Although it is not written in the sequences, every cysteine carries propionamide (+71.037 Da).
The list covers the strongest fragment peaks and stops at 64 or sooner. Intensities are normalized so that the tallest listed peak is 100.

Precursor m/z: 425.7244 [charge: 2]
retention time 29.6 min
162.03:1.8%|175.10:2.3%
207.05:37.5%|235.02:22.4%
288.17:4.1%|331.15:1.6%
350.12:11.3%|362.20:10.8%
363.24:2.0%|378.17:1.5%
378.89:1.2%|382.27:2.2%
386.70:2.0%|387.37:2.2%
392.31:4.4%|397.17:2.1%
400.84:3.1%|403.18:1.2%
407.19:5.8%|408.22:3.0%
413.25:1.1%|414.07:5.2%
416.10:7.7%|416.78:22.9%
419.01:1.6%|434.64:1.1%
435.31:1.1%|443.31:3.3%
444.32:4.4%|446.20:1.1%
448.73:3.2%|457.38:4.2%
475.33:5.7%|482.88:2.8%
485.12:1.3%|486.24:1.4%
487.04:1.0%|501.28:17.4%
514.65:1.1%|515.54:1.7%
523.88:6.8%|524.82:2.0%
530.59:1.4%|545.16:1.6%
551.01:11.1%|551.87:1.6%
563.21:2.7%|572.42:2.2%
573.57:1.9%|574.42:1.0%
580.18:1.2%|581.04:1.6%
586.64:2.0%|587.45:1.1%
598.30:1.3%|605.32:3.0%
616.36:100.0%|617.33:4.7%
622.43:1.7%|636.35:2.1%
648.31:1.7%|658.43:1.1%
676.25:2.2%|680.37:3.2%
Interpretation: SFDGGVIR, secure, 99%
PTMs: none
Error: -0.3 ppm
Backbone bonds with an ion: 7 of 7
Order not fixed by the main ion series: none
Explained peaks:
175.10: y1
288.17: y2
387.37: y3
444.32: y4
501.28: y5
616.36: y6
382.27: y7++
235.02: b2
350.12: b3
407.19: b4
563.21: b6
676.25: b7
207.05: a2
416.78: precursor-H2O++
617.33: y6 isotope

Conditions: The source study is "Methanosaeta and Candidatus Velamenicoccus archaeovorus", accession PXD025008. The sample: run type: fraction series; organism: Methanosaeta and Candidatus Velamenicoccus archaeovorus (enrichment culture); material: cells; medium: methanogenic medium with limonene as carbon source; extract: 10 000 S pellet (10kS cells); fraction: gel slice 10. Proteins were digested with trypsin. The instrument was LTQ Orbitrap Velos, and the fragmentation method was CID. Fragment m/z values are accurate only to about 0.5.